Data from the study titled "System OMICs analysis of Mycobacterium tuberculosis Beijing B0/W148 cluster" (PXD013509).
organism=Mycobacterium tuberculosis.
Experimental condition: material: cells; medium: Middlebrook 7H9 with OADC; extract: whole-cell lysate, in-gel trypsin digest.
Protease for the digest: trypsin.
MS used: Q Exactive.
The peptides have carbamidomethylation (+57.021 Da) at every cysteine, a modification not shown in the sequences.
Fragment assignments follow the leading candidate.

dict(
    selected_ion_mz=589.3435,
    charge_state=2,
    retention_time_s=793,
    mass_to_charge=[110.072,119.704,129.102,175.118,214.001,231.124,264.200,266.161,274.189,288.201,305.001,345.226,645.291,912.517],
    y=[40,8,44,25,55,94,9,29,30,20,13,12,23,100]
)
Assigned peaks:
y1 +R 175.12
y10 912.52
b2 +KH 266.16
H immonium 110.07
Leading candidate: KHPATIGGGIAR
P(correct): 60%